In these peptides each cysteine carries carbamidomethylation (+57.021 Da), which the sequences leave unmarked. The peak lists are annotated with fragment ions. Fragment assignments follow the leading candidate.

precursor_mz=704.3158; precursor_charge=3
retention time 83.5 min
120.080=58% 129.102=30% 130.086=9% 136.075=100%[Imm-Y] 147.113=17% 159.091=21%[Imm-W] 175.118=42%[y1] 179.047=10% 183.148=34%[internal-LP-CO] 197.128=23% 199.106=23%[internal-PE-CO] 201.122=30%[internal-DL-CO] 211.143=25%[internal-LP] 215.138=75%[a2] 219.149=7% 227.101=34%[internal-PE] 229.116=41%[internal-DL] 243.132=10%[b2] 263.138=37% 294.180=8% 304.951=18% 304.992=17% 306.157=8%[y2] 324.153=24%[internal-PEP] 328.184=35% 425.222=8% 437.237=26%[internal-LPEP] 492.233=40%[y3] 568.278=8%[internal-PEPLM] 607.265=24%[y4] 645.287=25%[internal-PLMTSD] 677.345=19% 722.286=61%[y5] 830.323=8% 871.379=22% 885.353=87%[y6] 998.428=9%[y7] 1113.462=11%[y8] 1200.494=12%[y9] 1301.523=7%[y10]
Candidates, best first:
  ELPEPLMTSDLYDDWMR [secure, 99%]
Mods: none; Chemical formula: C93H139N21O31S2; Calculated mass: 2109.9387 Da; Precursor error: -6.2 ppm; Intensity explained: 70%; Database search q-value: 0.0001

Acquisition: Organism of origin: Mus musculus. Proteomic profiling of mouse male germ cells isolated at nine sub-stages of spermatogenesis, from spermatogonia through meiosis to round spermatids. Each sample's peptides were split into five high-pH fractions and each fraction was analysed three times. The peptides come from proteins digested with trypsin. Spectra from Q Exactive HF, fragmentation method HCD.